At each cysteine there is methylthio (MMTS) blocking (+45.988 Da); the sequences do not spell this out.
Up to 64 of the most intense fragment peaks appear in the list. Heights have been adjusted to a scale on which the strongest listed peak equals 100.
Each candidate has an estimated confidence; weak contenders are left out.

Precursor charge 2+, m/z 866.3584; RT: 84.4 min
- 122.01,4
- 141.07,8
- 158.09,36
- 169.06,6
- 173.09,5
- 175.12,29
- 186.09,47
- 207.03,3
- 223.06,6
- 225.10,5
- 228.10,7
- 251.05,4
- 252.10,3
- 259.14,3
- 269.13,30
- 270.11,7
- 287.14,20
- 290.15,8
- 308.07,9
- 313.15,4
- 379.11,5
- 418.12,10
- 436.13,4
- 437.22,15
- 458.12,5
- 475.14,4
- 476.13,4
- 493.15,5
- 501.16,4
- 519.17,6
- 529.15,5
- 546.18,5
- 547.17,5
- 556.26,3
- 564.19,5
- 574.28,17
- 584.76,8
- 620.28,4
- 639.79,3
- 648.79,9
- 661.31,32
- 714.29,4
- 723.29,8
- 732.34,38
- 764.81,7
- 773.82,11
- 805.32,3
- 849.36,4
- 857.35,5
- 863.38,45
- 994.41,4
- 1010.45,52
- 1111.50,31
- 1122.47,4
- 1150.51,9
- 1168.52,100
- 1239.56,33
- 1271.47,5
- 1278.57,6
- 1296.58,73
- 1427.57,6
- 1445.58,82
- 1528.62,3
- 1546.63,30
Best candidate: NATCGAGTFMASHFDR (firm, 99%)
Elemental formula: C71H106N22O23S3
Theoretical neutral mass: 1730.6963 Da
Bond coverage: 14 of 15
Termini: one end was not made by the enzyme
Assigned peaks: a2+ = 158.09 | b2-NH3+ = 169.06 | internal AT = 173.09 | y1+ = 175.12 | b2+ = 186.09 | internal CG = 207.03 | internal TC-CO = 223.06 | internal SH = 225.10 | internal TC = 251.05 | a3+ = 259.14 | b3-H2O+ = 269.13 | b3-NH3+ = 270.11 | b3+ = 287.14 | y2+ = 290.15 | internal TCG = 308.07 | internal ATCG = 379.11 | b4-H2O+ = 418.12 | b4+ = 436.13 | y3+ = 437.22 | b5-H2O+ = 475.14 | b5-NH3+ = 476.13 | b5+ = 493.15 | b6-H2O+ = 546.18 | b6-NH3+ = 547.17 | y9++ = 556.26 | b6+ = 564.19 | y4+ = 574.28 | y10++ = 584.76 | y11++ = 620.28 | y12-H2O++ = 639.79 | y12++ = 648.79 | y5+ = 661.31 | y13-H2O++ = 714.29 | y13++ = 723.29 | y6+ = 732.34 | y14-H2O++ = 764.81 | y14++ = 773.82 | parent-H2O++ = 857.35 | y7+ = 863.38 | y8+ = 1010.45 | y9+ = 1111.50 | y10-H2O+ = 1150.51 | y10+ = 1168.52 | y11+ = 1239.56 | y12-H2O+ = 1278.57 | y12+ = 1296.58 | y13-H2O+ = 1427.57 | y13+ = 1445.58 | y14-H2O+ = 1528.62 | y14+ = 1546.63

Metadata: This sample is of Arabidopsis thaliana origin. The sample: strain: Col-0; material: seedlings, 7-day-old; extract: streptavidin pull-down of biotinylated proteins, on-bead trypsin digest. Peptides were produced with trypsin as the protease. Mass spectrometer Orbitrap Exploris 480, fragmentation HCD.